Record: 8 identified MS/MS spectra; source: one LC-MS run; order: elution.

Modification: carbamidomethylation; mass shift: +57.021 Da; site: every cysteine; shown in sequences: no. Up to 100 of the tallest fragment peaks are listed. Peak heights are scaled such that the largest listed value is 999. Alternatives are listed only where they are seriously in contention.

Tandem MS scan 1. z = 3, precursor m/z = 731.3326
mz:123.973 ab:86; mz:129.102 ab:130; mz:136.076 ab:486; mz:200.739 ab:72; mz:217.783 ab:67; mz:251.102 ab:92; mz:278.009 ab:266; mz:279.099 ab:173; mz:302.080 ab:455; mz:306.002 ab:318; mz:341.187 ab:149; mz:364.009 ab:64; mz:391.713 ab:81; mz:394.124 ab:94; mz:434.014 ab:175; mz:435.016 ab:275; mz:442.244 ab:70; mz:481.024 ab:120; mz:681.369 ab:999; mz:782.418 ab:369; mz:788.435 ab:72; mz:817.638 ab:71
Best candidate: YDDSDDASKDPSITPAASAHK at M+1 [90%]
Monoisotopic mass: 2189.9713 Da
Bonds covered: 5 of 20
Residues whose order the peaks leave open: Y1-D2, S4-I13, P15-A17, S18-K21
Peak identities: 129.102 y1-H2O; 136.076 immonium Y; 251.102 a2; 279.099 b2; 341.187 y7 2+; 391.713 y8 2+; 394.124 b3; 442.244 y4; 681.369 y7; 782.418 y8

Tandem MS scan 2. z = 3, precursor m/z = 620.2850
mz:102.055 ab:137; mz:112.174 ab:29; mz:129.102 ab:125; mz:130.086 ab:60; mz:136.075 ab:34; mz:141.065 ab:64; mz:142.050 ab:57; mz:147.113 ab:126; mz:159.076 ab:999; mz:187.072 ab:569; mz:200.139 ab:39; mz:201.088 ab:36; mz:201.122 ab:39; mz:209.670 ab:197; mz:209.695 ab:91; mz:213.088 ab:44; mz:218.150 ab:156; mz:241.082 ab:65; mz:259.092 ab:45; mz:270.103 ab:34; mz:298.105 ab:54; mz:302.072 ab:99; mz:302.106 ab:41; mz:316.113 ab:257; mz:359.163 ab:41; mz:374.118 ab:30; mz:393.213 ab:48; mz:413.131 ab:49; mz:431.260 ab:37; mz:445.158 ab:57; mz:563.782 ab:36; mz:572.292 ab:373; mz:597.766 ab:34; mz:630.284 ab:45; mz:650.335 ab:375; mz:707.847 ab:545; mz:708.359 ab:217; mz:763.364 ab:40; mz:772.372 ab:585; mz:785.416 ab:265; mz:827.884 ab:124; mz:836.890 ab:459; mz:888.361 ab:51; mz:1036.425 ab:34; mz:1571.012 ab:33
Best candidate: N(+0.98)AEEDGVSRDPQENVAK [98%]
Monoisotopic mass: 1857.8341 Da
Bonds covered: 9 of 16
Residues whose order the peaks leave open: N1-A2, G6-V7, S8-D10, P11-E13, N14-V15
Peak identities: 102.055 immonium E; 129.102 y1-H2O; 130.086 y1-NH3; 147.113 y1; 159.076 a2; 187.072 b2; 200.139 y2-H2O; 201.088 int. AE; 201.122 y2-NH3; 213.088 int. DP; 218.150 y2; 241.082 int. EE-H2O; 259.092 int. EE; 298.105 b3-H2O; 316.113 b3; 374.118 int. EED; 393.213 y7 2+; 431.260 y4; 445.158 b4; 563.782 y10-NH3 2+; 572.292 y10 2+; 650.335 y12 2+; 707.847 y13 2+; 763.364 y14-H2O 2+; 772.372 y14 2+; 785.416 y7; 827.884 y15-H2O 2+; 836.890 y15 2+

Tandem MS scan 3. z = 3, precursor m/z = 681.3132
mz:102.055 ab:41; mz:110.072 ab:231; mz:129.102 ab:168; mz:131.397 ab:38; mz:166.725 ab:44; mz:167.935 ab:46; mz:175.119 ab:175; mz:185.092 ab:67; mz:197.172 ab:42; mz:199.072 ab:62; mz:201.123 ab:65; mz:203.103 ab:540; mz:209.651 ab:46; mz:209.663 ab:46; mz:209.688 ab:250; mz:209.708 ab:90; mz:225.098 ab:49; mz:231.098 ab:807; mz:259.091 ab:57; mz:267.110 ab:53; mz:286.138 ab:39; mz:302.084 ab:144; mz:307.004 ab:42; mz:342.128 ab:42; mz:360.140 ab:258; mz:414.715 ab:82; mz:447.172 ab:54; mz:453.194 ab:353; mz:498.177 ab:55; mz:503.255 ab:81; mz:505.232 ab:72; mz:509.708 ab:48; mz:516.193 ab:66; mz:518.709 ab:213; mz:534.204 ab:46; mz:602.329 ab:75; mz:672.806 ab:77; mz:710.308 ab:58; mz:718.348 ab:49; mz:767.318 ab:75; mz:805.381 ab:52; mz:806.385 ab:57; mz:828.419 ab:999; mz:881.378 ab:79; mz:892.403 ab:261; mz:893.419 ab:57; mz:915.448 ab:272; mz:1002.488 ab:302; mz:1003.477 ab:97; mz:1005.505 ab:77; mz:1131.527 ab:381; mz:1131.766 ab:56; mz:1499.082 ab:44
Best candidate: HSTSPHEEMLSSNVSENR at M+1 [90%]
Monoisotopic mass: 2039.8967 Da
Bonds covered: 8 of 17
Residues whose order the peaks leave open: H1-S2, T3-E8, N13-V14, S15-N17
Peak identities: 102.055 immonium E; 110.072 immonium H; 175.119 y1; 225.098 b2; 286.138 int. TSP; 453.194 b8 2+; 503.255 y9 2+; 505.232 y4; 509.708 b9-H2O 2+; 518.709 b9 2+; 710.308 b13-H2O 2+; 718.348 y6; 805.381 y7; 806.385 y7 isotope; 892.403 y8; 1005.505 y9

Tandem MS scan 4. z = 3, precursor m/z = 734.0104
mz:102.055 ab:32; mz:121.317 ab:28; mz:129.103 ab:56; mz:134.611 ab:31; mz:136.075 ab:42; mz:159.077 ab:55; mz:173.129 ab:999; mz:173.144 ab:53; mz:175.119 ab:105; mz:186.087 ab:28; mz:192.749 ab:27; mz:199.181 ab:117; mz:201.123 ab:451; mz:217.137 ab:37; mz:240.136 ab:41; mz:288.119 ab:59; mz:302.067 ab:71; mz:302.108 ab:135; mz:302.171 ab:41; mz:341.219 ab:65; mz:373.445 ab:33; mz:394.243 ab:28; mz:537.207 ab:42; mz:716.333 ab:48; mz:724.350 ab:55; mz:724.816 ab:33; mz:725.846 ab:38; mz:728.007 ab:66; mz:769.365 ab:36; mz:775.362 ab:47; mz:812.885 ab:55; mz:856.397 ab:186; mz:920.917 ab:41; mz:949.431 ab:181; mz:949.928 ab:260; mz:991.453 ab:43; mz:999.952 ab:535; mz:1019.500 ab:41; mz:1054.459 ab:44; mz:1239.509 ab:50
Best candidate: TVTGESSSYAEDREAALQER at M+1 [90%]
Monoisotopic mass: 2198.0087 Da
Bonds covered: 8 of 19
Residues whose order the peaks leave open: T1-V2, Y9-E19
Peak identities: 102.055 immonium E; 136.075 immonium Y; 159.077 int. TG; 173.129 a2; 175.119 y1; 201.123 b2; 288.119 int. TGE; 302.171 b3; 725.846 y12 2+; 728.007 parent-NH3 3+; 769.365 y13 2+; 812.885 y14 2+; 856.397 y15 2+; 920.917 y16 2+; 949.431 y17 2+; 949.928 y17 2+ isotope; 999.952 y18 2+

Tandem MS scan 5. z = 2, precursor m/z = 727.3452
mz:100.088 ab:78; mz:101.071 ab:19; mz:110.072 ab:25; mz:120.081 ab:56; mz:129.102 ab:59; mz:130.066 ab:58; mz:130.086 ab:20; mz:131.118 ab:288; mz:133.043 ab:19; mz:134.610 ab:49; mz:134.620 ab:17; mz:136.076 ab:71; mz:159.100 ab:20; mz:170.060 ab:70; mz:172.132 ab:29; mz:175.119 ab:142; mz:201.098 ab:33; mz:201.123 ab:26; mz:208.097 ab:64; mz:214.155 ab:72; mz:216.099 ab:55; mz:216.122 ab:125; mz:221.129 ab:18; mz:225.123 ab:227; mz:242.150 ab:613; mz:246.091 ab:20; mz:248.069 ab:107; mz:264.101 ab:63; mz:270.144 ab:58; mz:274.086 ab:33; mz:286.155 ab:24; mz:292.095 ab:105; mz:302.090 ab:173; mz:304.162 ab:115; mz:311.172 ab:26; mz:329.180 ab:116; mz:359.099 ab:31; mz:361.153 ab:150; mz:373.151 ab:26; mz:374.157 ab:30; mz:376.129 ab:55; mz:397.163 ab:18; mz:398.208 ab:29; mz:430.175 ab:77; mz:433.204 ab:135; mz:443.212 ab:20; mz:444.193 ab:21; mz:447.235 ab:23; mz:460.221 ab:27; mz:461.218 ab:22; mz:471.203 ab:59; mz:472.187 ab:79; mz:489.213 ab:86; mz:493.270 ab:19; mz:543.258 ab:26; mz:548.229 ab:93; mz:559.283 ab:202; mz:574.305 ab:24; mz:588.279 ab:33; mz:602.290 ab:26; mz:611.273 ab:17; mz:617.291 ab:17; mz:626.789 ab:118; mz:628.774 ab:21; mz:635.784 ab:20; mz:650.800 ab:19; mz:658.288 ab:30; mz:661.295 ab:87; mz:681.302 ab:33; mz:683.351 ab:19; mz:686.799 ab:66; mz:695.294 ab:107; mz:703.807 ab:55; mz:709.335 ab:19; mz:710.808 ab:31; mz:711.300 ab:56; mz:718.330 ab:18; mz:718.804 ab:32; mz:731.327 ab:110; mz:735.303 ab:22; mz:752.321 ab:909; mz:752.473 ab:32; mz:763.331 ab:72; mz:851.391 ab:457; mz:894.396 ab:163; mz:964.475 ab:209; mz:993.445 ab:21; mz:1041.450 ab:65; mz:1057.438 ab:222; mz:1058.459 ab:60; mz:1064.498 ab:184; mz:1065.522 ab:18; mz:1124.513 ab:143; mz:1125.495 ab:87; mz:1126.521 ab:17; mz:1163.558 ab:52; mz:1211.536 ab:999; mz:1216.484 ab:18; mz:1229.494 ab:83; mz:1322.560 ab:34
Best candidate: IQSCLVGFDEER at M+1 [99%]
Monoisotopic mass: 1451.6715 Da
Bonds covered: 10 of 11
Residues whose order the peaks leave open: I1-Q2
Peak identities: 101.071 immonium Q; 120.081 immonium F; 133.043 immonium C(cam); 175.119 y1; 214.155 a2; 216.099 int. QS; 225.123 b2-NH3; 242.150 b2; 248.069 int. SC; 286.155 y2-H2O; 304.162 y2; 311.172 b3-H2O; 329.180 b3; 361.153 int. SCL; 376.129 int. QSC; 433.204 y3; 460.221 int. SCLV; 461.218 a4; 471.203 b4-H2O; 472.187 b4-NH3; 489.213 b4; 548.229 y4; 661.295 y11-H2O 2+; 683.351 b6-H2O; 695.294 y5; 718.330 parent-NH3 2+; 752.321 y6; 851.391 y7; 964.475 y8; 1124.513 y9; 1211.536 y10; 1322.560 y11-NH3

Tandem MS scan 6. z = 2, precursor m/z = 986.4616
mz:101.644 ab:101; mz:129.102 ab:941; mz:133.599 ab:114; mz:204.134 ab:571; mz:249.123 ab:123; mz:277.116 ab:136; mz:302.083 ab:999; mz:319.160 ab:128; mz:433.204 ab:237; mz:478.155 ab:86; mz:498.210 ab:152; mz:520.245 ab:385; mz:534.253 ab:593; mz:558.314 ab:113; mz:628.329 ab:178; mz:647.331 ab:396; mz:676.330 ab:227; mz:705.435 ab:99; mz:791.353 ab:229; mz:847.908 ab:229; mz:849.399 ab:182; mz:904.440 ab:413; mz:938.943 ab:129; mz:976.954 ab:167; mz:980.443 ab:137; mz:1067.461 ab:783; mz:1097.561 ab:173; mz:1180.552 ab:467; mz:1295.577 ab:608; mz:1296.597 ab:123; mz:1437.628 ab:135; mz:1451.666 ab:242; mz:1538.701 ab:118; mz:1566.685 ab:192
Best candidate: FEKDGVDISMSDITNDGK at M+1 [99%]
Monoisotopic mass: 1969.8939 Da
Bonds covered: 13 of 17
Residues whose order the peaks leave open: F1-E2, G5-V6, S11-D12, G17-K18
Peak identities: 129.102 y1-H2O; 204.134 y2; 249.123 a2; 277.116 b2; 319.160 y3; 433.204 y4; 520.245 b4; 534.253 y5; 647.331 y6; 676.330 b6; 791.353 b7; 847.908 y16 2+; 849.399 y8; 904.440 b8; 976.954 parent-H2O 2+; 980.443 y9; 1067.461 y10; 1180.552 y11; 1295.577 y12; 1451.666 y14; 1538.701 b14; 1566.685 y15

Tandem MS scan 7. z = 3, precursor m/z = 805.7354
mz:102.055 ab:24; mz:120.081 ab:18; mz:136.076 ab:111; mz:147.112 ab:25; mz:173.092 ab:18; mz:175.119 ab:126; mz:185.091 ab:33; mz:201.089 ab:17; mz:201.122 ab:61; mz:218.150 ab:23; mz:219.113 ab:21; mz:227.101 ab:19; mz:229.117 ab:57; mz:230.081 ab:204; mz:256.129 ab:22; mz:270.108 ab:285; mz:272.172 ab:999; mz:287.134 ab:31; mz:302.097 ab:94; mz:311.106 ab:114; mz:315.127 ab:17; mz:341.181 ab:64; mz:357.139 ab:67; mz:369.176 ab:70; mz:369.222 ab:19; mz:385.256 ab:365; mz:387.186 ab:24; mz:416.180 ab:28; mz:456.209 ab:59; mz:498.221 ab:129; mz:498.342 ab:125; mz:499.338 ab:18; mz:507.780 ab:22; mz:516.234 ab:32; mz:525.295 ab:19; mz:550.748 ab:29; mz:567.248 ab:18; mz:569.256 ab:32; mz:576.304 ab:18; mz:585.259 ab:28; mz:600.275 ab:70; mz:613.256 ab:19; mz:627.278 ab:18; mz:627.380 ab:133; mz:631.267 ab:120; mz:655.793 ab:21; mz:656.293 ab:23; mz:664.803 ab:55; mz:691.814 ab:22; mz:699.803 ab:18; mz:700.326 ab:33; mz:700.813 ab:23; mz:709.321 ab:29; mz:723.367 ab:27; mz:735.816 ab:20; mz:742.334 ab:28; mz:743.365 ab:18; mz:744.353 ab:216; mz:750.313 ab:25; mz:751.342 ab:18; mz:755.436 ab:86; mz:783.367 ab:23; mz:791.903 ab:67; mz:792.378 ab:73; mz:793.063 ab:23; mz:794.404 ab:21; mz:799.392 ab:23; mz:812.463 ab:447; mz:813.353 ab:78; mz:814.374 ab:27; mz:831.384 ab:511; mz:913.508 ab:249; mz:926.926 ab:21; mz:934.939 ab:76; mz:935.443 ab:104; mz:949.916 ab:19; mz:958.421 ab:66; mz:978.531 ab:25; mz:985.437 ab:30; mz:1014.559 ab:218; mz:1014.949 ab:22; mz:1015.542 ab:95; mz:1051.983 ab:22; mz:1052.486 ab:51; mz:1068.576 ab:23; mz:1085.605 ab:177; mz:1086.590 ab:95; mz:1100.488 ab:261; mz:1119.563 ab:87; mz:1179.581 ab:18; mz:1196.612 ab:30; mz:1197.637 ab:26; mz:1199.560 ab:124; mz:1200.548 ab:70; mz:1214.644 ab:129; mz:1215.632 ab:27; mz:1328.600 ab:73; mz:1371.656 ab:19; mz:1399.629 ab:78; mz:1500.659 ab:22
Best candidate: ERTEDISPGDVEATTGQEIIPR at M+2 [99%]
Monoisotopic mass: 2412.1769 Da
Bonds covered: 16 of 21
Residues whose order the peaks leave open: E1-E4, P8-D10
Peak identities: 102.055 a1; 173.092 int. AT; 175.119 y1; 185.091 int. SP; 201.089 int. EA; 201.122 int. IS; 229.117 int. DI; 270.108 int. PGD; 272.172 y2; 287.134 int. TGQ; 315.127 int. GQE; 357.139 int. SPGD; 369.176 int. PGDV; 369.222 y6-H2O 2+; 385.256 y3; 416.180 int. TGQE; 456.209 b8-NH3 2+; 498.221 b4-H2O; 498.342 y4; 507.780 y9 2+; 516.234 b4; 550.748 b10 2+; 569.256 int. PGDVEA; 600.275 b11 2+; 613.256 b5-H2O; 627.380 y5; 631.267 b5; 655.793 b12-H2O 2+; 656.293 b12-NH3 2+; 664.803 b12 2+; 691.814 b13-NH3 2+; 700.326 b13 2+; 742.334 b14-NH3 2+; 744.353 b6; 755.436 y6; 791.903 y15 2+; 792.378 b15-H2O 2+; 799.392 parent-NH3 3+; 812.463 y7; 831.384 b7; 913.508 y8; 949.916 b18-NH3 2+; 958.421 b18 2+; 1014.559 y9; 1068.576 y10-NH3; 1085.605 y10; 1100.488 b10; 1196.612 y11-H2O; 1199.560 b11; 1214.644 y11; 1328.600 b12; 1399.629 b13; 1500.659 b14

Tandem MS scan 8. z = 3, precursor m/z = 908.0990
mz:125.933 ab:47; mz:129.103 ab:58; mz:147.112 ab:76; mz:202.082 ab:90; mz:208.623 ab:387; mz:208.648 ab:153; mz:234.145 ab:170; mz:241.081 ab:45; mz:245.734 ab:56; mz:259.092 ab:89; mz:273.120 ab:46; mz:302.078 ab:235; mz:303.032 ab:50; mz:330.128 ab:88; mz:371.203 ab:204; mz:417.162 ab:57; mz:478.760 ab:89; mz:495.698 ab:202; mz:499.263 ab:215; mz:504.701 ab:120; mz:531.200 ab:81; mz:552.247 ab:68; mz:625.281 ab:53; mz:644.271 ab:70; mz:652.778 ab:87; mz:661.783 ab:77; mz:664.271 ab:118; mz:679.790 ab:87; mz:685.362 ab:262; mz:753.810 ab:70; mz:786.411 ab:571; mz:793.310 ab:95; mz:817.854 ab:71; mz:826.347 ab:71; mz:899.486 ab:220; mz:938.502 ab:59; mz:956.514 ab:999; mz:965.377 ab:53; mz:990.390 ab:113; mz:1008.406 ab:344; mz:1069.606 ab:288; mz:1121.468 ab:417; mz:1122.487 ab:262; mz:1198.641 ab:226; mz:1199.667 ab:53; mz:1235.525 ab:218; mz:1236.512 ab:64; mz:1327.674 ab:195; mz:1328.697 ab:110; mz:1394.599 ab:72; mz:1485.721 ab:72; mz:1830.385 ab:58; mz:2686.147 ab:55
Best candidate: NRDYDENTINSAEELGLTSVQHSK at M+2 [99%]
Monoisotopic mass: 2719.2685 Da
Bonds covered: 17 of 23
Residues whose order the peaks leave open: N1-D5, N7-T8, S19-V20
Peak identities: 129.103 y1-H2O; 147.112 y1; 202.082 int. NS; 234.145 y2; 241.081 int. EE-H2O; 259.092 int. EE; 273.120 int. NSA; 330.128 int. AEE; 371.203 y3; 417.162 int. SAEE; 478.760 y9 2+; 495.698 b8-H2O 2+; 499.263 y4; 504.701 b8 2+; 552.247 b9-H2O 2+; 652.778 b11-H2O 2+; 661.783 b11 2+; 664.271 b5; 685.362 y6; 786.411 y7; 793.310 b6; 826.347 b14 2+; 899.486 y8; 938.502 y9-H2O; 956.514 y9; 990.390 b8-H2O; 1008.406 b8; 1069.606 y10; 1121.468 b9; 1198.641 y11; 1235.525 b10; 1327.674 y12

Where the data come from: Sampled organism(s): Arabidopsis thaliana. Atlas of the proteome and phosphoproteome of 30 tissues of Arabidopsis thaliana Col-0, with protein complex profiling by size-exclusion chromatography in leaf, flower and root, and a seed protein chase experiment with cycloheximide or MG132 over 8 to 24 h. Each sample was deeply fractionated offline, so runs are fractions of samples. Experimental condition: strain: Columbia-0; genotype: wild type. The proteins had been digested by trypsin. How were the spectra acquired? On Q Exactive HF, using HCD.